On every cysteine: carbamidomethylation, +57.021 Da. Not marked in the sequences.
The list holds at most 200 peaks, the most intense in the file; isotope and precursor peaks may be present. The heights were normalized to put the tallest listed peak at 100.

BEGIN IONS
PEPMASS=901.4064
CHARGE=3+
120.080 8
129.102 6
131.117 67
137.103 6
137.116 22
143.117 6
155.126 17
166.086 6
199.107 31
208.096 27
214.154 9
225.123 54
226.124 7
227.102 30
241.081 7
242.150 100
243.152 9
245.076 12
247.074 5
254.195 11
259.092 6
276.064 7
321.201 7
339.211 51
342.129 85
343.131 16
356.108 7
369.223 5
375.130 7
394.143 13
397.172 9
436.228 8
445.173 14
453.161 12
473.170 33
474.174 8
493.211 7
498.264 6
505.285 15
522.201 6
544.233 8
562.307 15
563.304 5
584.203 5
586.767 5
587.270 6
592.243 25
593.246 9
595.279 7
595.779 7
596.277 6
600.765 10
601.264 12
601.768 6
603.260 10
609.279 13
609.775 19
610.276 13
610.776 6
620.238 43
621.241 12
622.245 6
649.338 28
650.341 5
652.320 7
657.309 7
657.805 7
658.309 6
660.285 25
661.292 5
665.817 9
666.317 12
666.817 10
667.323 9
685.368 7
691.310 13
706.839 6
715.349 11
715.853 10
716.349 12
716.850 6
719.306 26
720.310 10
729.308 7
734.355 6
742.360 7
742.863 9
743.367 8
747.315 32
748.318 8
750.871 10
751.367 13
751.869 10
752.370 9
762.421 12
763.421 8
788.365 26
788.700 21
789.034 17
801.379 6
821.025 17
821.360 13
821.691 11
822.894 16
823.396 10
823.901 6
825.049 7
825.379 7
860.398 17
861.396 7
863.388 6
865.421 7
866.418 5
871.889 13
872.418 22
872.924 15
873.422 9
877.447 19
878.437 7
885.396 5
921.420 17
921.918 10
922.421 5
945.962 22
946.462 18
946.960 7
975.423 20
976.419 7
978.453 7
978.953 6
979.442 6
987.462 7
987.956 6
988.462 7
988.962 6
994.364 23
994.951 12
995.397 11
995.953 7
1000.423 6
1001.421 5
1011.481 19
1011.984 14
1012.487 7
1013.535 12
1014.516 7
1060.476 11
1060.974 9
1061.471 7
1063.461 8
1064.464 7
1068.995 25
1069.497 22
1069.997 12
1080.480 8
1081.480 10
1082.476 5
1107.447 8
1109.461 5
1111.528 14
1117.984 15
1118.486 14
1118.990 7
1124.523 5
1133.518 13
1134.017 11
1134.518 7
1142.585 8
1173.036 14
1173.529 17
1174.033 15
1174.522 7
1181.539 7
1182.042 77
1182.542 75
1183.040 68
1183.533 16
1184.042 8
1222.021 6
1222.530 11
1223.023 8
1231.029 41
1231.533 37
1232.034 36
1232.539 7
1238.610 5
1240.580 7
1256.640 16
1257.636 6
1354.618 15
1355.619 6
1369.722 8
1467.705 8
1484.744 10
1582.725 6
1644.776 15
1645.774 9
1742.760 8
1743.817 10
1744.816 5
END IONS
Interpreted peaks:
y1+	155.126
y5+	603.260
y6+	660.285
y7+	747.315
y8+	860.398
y9+	975.423
y10+	1111.528
y11+	1240.580
y12+	1354.618
y13+	1467.705
y13++	734.355
y14+	1582.725
y15+	1742.760
y15++	871.889
y16++	921.420
y17++	994.951
y18++	1060.476
y19++	1117.984
y21++	1231.029
y21+++	821.025
b2+	242.150
b16++	978.453
y1-H2O+	137.116
y5-H3PO4+	505.285
y6-H3PO4+	562.307
y7-H3PO4+	649.338
y7-H2O+	729.308
y8-H3PO4+	762.421
y9-H3PO4+	877.447
y11-H3PO4+	1142.585
y12-H3PO4+	1256.640
y13-H3PO4+	1369.722
y13-H3PO4++	685.368
y14-H3PO4+	1484.744
y15-H3PO4+	1644.776
y15-H3PO4++	822.894
y16-H3PO4++	872.418
y17-H3PO4++	945.962
y18-H3PO4++	1011.481
y19-H3PO4++	1068.995
y19-NH3++	1109.461
y21-H2O++	1222.021
b2-NH3+	225.123
b20-H2O++	1133.518
b21-H2O++	1182.042
a2+	214.154
int PE-CO	199.107
int PE	227.102
int ED	245.076
int DM	247.074
int CD	276.064
int PED	342.129
int VCD	375.130
int DMF	394.143
int PEDM	473.170
int DMFV	493.211
int FVCD	522.201
int PEDMF	620.238
int PEDMFV	719.306
immonium F	120.080
b2-NH3+ iso1	226.124
b2+ iso1	243.152
int PED iso1	343.131
int PEDM iso1	474.174
y6-H3PO4+ iso1	563.304
int PEDMF iso1	621.241
int PEDMF iso2	622.245
y7-H3PO4+ iso1	650.341
y6+ iso1	661.292
int PEDMFV iso1	720.310
y7+ iso1	748.318
y8-H3PO4+ iso1	763.421
y21+++ iso1	821.360
y21+++ iso2	821.691
y15-H3PO4++ iso1	823.396
y15-H3PO4++ iso2	823.901
y8+ iso1	861.396
y16-H3PO4++ iso1	872.924
y16-H3PO4++ iso2	873.422
y9-H3PO4+ iso1	878.437
y16++ iso1	921.918
y16++ iso2	922.421
y17-H3PO4++ iso1	946.462
y17-H3PO4++ iso2	946.960
y9+ iso1	976.419
b16++ iso1	978.953
b16++ iso2	979.442
y18-H3PO4++ iso1	1011.984
y18-H3PO4++ iso2	1012.487
y18++ iso1	1060.974
y18++ iso2	1061.471
y19-H3PO4++ iso1	1069.497
y19-H3PO4++ iso2	1069.997
y19++ iso1	1118.486
y19++ iso2	1118.990
b20-H2O++ iso1	1134.017
b20-H2O++ iso2	1134.518
b21-H2O++ iso1	1182.542
b21-H2O++ iso2	1183.040
b21-H2O++ iso3	1183.533
y21-H2O++ iso1	1222.530
y21-H2O++ iso2	1223.023
y21++ iso1	1231.533
y21++ iso2	1232.034
y21++ iso3	1232.539
y12-H3PO4+ iso1	1257.636
y12+ iso1	1355.619
y15-H3PO4+ iso1	1645.774
Candidates, best first:
1) IQPEDMFVCDINEK[+8.0142]DISGPSPS[+79.9663]K[+8.0142] (0.75)
2) IQPEDMFVCDINEK[+8.0142]DISGPS[+79.9663]PSK[+8.0142] (0.25)
From protein: Methylthioribulose-1-phosphate dehydratase (APIP, Q96GX9)

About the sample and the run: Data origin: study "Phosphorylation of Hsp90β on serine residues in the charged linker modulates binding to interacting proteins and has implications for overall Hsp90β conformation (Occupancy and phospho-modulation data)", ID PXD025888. The sample originates from Homo sapiens. Source instrument: Orbitrap Fusion.